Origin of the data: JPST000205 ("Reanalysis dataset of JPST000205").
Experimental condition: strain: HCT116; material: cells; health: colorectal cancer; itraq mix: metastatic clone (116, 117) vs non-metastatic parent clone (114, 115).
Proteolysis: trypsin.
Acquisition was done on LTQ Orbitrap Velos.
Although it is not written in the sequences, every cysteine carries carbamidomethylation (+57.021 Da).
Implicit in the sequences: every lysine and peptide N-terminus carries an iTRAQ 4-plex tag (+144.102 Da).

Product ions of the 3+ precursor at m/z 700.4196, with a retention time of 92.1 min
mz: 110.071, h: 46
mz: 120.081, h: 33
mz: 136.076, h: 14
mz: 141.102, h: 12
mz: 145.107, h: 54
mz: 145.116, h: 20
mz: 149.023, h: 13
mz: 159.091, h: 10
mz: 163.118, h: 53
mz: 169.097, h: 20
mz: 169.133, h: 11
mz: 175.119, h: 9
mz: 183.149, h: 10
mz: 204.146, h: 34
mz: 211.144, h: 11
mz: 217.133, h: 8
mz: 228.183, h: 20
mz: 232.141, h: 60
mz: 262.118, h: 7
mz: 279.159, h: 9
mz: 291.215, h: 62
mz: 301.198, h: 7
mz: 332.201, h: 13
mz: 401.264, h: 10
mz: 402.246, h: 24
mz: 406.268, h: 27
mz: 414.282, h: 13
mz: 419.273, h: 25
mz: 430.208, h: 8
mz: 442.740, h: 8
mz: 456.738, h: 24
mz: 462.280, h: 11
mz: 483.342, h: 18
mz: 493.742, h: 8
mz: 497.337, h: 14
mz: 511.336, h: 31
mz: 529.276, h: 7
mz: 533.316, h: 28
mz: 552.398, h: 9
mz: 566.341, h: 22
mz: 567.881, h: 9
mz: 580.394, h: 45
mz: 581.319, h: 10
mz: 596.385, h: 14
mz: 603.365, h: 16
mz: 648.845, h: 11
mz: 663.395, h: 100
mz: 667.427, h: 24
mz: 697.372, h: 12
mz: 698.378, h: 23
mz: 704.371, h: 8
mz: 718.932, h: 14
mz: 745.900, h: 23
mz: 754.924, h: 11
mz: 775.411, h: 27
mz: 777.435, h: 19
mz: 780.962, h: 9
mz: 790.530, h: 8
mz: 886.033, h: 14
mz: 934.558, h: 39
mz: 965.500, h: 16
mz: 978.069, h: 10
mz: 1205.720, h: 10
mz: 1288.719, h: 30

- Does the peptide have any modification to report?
  Negative.

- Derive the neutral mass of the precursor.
  In daltons, 2098.237, from (m/z − 1.00728) × 3.

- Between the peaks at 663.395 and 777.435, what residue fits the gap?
  The gap comes to 114.040. The residue that fits is asparagine (N), residue mass 114.043.

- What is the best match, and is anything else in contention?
  SPPIKPLLGMNPFQK
Reliability: high, 99%
Alternative assignments: none in contention

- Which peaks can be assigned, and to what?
  291.215: y1 +K, 419.273: y2 +Q, 566.341: y3 +F, 663.395: y4 +P, 332.201: y4++, 777.435: y5 +N, 965.500: y7 +GM, 1288.719: y10 +PLL, 780.962: y11++ +K, 886.033: y13++ +PI, 934.558: y14++ +P, 232.141: b1 +S, 406.268: b5++, 511.336: b7++ +PL, 567.881: b8++ +L, 596.385: b9++ +G, 718.932: b11++ +MN, 401.264: y2-H2O, 402.246: y2-NH3, 204.146: a1, 301.198: a2, 183.149: internal-PI-CO, 211.144: internal-PI, 483.342: internal-PIK, 580.394: internal-PPIK, 790.530: internal-PPIKPL, 120.081: imm. F

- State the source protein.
  E1A-binding protein p400 (EP400, Q96L91), residues 2476 to 2490.